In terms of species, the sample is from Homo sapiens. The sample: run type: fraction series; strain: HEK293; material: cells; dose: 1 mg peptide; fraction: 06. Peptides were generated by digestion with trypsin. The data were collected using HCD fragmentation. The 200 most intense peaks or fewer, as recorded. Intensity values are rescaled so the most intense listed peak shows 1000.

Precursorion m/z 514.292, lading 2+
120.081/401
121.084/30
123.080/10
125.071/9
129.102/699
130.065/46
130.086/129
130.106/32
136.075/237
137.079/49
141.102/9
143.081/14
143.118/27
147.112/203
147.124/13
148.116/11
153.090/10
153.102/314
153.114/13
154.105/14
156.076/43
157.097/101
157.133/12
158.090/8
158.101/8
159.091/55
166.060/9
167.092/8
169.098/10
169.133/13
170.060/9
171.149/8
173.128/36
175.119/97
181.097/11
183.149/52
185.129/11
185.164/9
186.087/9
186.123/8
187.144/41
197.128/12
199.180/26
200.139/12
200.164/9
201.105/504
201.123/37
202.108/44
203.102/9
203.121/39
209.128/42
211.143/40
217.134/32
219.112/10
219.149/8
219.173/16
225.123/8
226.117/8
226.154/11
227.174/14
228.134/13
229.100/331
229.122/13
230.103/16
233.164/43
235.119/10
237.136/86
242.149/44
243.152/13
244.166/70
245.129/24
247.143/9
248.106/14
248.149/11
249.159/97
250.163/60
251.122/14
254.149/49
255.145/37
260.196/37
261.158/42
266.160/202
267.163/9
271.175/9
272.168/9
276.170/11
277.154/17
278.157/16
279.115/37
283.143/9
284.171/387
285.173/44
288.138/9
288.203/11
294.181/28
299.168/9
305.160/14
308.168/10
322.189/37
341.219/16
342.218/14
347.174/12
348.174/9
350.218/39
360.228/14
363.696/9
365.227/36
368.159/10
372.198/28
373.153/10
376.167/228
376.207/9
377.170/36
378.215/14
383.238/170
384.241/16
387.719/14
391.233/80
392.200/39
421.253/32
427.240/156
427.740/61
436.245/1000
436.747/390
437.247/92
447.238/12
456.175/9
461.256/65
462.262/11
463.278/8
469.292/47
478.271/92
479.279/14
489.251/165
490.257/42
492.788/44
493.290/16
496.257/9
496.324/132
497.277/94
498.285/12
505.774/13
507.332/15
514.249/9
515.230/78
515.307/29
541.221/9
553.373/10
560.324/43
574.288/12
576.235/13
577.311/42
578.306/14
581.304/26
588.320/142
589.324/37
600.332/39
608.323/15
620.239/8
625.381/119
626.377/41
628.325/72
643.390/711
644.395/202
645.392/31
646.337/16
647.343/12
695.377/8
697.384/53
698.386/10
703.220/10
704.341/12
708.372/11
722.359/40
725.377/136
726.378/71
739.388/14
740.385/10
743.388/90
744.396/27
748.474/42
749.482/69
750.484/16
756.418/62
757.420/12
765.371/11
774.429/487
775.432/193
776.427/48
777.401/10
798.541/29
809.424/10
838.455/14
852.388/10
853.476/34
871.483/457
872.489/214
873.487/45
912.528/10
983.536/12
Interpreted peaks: 147.112 y1+, 284.171 y2+, 383.238 y3+, 496.324 y4+, 643.390 y5+, 774.429 y6+, 387.719 y6++, 871.483 y7+, 436.245 y7++, 157.097 b1+, 254.149 b2+, 130.086 y1-NH3+, 266.160 y2-H2O+, 365.227 y3-H2O+, 129.102 a1+, 226.154 a2+, 505.774 precursor-NH3++, 201.105 internal PM-CO, 229.100 internal PM, 233.164 internal FI-CO, 251.122 internal MF-CO, 261.158 internal FI, 279.115 internal MF, 350.218 internal IVH, 360.228 internal FIV, 376.167 internal PMF, 392.200 internal MFI, 489.251 internal PMFI, 588.320 internal PMFIV, 725.377 internal PMFIVH, 120.081 imm. F, 121.084 imm. F iso1, 130.106 a1+ iso1, 148.116 y1+ iso1, 158.101 b1+ iso1, 202.108 internal PM-CO iso1, 230.103 internal PM iso1, 267.163 y2-H2O+ iso1, 285.173 y2+ iso1, 377.170 internal PMF iso1, 384.241 y3+ iso1, 436.747 y7++ iso1, 437.247 y7++ iso2, 490.257 internal PMFI iso1, 589.324 internal PMFIV iso1, 644.395 y5+ iso1, 726.378 internal PMFIVH iso1, 775.432 y6+ iso1, 872.489 y7+ iso1, 873.487 y7+ iso2
Proposed sequence: [Carbamyl]-IPMFIVHK [99%]
Mods: carbamylation on the N-terminus; Molecular formula: C49H78N12O10S; Monoisotopic mass: 1026.5685 Da; Share of listed intensity explained: 65%; Bond coverage: 7 of 7; Protein match: Prolyl endopeptidase (PREP, P48147); Observed mass: 1026.569 Da